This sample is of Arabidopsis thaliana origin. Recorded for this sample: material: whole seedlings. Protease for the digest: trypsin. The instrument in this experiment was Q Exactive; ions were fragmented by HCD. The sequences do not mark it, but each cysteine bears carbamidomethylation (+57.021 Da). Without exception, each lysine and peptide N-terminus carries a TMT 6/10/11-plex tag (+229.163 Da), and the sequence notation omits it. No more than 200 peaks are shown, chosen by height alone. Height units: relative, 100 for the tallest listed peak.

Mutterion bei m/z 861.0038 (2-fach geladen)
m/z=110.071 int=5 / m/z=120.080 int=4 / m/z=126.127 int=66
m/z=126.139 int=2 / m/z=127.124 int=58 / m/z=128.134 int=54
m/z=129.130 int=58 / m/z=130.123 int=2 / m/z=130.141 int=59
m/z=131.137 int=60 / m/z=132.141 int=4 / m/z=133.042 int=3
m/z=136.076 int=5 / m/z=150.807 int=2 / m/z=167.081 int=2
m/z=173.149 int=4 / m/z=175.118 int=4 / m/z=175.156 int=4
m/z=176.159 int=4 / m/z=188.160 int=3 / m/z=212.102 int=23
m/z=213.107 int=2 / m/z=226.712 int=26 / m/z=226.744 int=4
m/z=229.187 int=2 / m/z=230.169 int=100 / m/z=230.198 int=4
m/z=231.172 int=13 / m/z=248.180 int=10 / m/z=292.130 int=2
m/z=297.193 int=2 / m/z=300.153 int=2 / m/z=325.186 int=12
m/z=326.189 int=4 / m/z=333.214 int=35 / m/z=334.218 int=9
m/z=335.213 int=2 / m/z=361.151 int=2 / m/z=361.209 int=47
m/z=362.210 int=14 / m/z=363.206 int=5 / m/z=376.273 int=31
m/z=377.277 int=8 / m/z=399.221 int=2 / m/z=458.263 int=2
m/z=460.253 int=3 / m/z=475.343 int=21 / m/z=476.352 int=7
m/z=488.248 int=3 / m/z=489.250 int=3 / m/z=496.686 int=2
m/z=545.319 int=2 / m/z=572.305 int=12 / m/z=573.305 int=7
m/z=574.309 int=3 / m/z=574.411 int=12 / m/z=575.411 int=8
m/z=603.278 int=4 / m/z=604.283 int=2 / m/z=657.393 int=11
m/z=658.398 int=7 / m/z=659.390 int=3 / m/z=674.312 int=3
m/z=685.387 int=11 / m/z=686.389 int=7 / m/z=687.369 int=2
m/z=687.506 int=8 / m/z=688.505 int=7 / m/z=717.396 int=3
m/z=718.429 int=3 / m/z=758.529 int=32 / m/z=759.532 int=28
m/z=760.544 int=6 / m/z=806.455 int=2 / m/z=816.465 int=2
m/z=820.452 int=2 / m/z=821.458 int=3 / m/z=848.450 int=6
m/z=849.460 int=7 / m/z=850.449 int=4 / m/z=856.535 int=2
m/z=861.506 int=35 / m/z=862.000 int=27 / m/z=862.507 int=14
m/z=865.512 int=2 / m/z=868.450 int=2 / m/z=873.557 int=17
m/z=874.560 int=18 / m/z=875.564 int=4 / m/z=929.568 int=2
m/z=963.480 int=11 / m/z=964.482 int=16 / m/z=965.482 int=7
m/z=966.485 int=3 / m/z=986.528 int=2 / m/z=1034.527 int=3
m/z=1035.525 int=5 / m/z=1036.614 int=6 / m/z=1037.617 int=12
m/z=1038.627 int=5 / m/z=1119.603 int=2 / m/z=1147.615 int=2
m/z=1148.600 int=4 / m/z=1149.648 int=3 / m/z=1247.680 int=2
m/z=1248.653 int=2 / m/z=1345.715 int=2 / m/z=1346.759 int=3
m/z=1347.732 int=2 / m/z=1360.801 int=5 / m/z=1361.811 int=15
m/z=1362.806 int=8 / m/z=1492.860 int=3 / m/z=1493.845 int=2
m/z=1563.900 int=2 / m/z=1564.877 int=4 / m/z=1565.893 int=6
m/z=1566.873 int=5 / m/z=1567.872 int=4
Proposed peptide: MPNIYN(deam)ALVVK (secure, 99%)
PTMs: deamidation on N6 | Matched intensity: 72% | Cleavages seen: 10 of 10 | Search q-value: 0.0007 | Species: Arabidopsis thaliana | Precursor neutral mass: 1719.993 Da | Residues whose order the peaks leave open: none
Ion assignments: 376.273 y1, 475.343 y2, 574.411 y3, 758.529 y5, 873.557 y6, 1036.614 y7, 1360.801 y10, 361.209 b1, 458.263 b2, 572.305 b3, 685.387 b4, 848.450 b5, 963.480 b6, 1034.527 b7, 1147.615 b8, 856.535 y6-NH3, 333.214 a1, 657.393 a4, 820.452 a5, 1119.603 a8, 300.153 int N(deam)AL, 325.186 int PNI, 399.221 int N(deam)ALV, 488.248 int PNIY, 603.278 int PNIYN(deam), 674.312 int PNIYN(deam)A, 136.076 Y immonium, 230.169 whole tag, 126.127 tag reporter, 127.124 tag reporter, 128.134 tag reporter, 129.130 tag reporter, 130.141 tag reporter, 131.137 tag reporter, 132.141 tag reporter M+1, 231.172 whole tag M+1, 326.189 int PNI M+1, 334.218 a1 M+1, 362.210 b1 M+1, 377.277 y1 M+1, 476.352 y2 M+1, 573.305 b3 M+1, 574.309 b3 M+2, 575.411 y3 M+1, 604.283 int PNIYN(deam) M+1, 658.398 a4 M+1, 686.389 b4 M+1, 759.532 y5 M+1, 760.544 y5 M+2, 849.460 b5 M+1, 850.449 b5 M+2, 874.560 y6 M+1, 875.564 y6 M+2